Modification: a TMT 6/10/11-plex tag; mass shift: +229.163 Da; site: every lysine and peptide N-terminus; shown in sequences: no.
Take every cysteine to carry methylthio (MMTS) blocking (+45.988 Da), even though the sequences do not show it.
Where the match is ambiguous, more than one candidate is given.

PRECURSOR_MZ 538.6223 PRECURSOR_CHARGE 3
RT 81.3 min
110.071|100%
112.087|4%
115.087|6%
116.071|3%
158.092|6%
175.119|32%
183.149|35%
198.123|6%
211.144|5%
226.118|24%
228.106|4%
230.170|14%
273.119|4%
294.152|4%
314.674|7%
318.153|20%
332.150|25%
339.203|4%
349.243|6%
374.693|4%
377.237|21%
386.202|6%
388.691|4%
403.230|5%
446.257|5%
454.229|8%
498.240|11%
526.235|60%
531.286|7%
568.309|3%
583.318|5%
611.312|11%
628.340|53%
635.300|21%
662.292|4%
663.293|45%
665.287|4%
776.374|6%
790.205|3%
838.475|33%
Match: FCHLPIPQLDR (prob. 99%)
Monoisotopic mass: 1612.8421 Da | Precursor mass error: +1.9 ppm | Matched intensity: 90% | Measured neutral mass: 1612.845 Da
Peak assignments: 110.071 = H immonium; 112.087 = R-NH3 immonium; 158.092 = y1-NH3; 175.119 = y1; 183.149 = internal LP-CO; 198.123 = internal PQ-CO; 211.144 = internal LP; 226.118 = internal PQ; 230.170 = tag ion; 273.119 = y2-NH3; 314.674 = y5++; 332.150 = b3++; 339.203 = internal IPQ; 349.243 = a1; 377.237 = b1; 386.202 = y3-NH3; 388.691 = b4++; 403.230 = y3; 454.229 = internal PQLD; 498.240 = a2; 526.235 = b2; 531.286 = y4; 611.312 = y5-NH3; 628.340 = y5; 635.300 = a3; 663.293 = b3; 776.374 = b4; 838.475 = y7

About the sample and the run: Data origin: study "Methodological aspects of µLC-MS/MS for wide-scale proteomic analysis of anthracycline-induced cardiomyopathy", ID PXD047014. This sample is of Oryctolagus cuniculus origin. The sample: strain: New Zealand White; material: left ventricular myocardium; tmt channels: daunorubicin-treated and saline control, 3 animals each. The protease used was trypsin. The mass spectrometer used was Q Exactive, with HCD as the fragmentation method.